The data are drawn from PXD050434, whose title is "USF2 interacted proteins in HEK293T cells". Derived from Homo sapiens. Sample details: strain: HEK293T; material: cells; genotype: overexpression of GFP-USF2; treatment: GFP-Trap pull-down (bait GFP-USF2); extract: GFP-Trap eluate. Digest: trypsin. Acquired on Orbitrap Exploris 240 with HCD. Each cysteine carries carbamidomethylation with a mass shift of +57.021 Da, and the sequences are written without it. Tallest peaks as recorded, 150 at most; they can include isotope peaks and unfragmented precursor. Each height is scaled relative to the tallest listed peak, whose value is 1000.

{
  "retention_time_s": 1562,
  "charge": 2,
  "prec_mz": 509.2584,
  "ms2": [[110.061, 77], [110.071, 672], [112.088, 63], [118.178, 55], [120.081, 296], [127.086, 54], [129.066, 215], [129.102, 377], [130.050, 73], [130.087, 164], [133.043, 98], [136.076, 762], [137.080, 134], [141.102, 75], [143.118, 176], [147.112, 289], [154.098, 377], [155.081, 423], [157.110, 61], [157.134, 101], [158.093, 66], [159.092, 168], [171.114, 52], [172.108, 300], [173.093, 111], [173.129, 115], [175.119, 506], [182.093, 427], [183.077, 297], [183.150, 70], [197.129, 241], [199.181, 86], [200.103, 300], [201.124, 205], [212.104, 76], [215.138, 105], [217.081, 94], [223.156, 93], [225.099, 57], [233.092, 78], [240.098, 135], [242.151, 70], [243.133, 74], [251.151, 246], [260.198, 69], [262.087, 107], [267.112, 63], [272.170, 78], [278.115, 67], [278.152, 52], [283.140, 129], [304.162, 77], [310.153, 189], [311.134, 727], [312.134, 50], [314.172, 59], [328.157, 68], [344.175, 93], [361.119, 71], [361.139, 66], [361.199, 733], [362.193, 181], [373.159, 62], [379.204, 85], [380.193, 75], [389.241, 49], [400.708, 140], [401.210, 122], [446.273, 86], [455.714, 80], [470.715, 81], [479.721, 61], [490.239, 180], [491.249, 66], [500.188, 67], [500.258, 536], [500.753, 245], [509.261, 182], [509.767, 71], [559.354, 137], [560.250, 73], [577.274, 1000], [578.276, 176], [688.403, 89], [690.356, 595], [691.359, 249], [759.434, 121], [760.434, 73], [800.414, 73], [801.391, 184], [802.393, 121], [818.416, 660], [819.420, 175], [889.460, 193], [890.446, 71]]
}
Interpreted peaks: y1 +R at 175.119 | y2 +W at 361.199 | y3 +E at 490.239 | y4 +S at 577.274 | y5 +L at 690.356 | y6 +Q at 818.416 | y7 +A at 889.460 | b2 +QA at 200.103 | b3 +Q at 328.157 | y1-18 at 157.110 | y1-17 at 158.093 | y2-17 at 344.175 | y4-17 at 560.250 | y6-18 at 800.414 | y6-17 at 801.391 | y6-18^2 at 400.708 | b2-18 at 182.093 | b2-17 at 183.077 | b3-18 at 310.153 | b3-17 at 311.134 | a2 at 172.108 | p-18^2 at 500.258 | p^2 at 509.261 | internal-LS-28 at 173.129 | internal-LS at 201.124 | internal-SE at 217.081 | internal-QL at 242.151 | Imm-R-17 at 112.088 | Imm-W at 159.092 | y6-18^2 iso1 at 401.210 | p^2 iso1 at 509.767 | y4 iso1 at 578.276 | y5 iso1 at 691.359 | y6-17 iso1 at 802.393 | y6 iso1 at 819.420
Peptide call: QAQLSEWR
Estimated confidence: high
Calculated monoisotopic mass: 1016.5039 Da | Explained intensity: 52% | Backbone bonds with an ion: 7 of 7 | Source protein: Myosin-14 (MYH14, Q7Z406) | Protein positions: 1387-1394 | Organism: Homo sapiens | Observed mass: 1016.502 Da | Termini: one end was not made by the enzyme | Order not shown by the fragments: none